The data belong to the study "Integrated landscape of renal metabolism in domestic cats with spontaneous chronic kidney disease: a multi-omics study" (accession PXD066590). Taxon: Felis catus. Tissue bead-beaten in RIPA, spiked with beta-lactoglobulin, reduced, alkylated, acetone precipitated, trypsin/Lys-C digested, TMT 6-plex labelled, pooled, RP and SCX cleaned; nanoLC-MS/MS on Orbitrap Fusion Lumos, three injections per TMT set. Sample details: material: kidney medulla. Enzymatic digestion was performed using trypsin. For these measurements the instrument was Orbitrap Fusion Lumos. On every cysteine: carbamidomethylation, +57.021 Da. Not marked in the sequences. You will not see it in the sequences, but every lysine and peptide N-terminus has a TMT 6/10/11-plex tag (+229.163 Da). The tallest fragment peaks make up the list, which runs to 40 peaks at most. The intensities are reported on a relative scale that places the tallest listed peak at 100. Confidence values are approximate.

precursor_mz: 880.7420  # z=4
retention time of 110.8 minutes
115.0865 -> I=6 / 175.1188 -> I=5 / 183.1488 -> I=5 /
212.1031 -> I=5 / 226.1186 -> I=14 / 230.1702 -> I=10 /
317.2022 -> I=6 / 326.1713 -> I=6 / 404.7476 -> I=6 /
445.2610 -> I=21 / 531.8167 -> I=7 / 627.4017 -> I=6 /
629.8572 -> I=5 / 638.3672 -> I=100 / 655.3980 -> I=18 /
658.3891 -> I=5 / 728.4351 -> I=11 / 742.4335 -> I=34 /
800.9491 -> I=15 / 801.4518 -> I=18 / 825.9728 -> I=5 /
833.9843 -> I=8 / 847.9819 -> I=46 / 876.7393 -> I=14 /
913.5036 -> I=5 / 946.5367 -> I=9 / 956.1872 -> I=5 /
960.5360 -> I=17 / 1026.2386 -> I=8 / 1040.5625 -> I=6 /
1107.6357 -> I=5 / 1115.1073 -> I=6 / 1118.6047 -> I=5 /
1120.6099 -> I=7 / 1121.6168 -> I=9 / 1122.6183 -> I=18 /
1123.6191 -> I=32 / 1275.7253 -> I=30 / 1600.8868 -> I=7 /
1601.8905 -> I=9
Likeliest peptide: SQPIPGPRPVGPAPNPQPIDPAGLEEFKR - 90%
Modifications: only the fixed ones
Monoisotopic mass: 3518.9404 Da
Precursor mass error: -0.4 ppm
Intensity explained: 72%
Bonds covered: 12 of 28
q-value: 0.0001
Organism: Felis catus
Precursor neutral mass: 3518.939 Da
What each peak is: [(638.3672, "y9^2"), (847.9819, "b15^2"), (742.4335, "b13^2"), (1275.7253, "y9"), (445.2610, "b2"), (655.3980, "b4"), (801.4518, "y12^2 iso1"), (960.5360, "b17^2"), (800.9491, "y12^2"), (226.1186, "internal QP"), (230.1702, "intact tag"), (1601.8905, "y12 iso1"), (1600.8868, "y12"), (531.8167, "b8^2"), (404.7476, "y4^2"), (627.4017, "a4"), (317.2022, "b1"), (326.1713, "internal PID"), (658.3891, "b11^2"), (1107.6357, "y7"), (212.1031, "internal PN"), (175.1188, "y1"), (913.5036, "y14^2"), (629.8572, "y9-17^2")]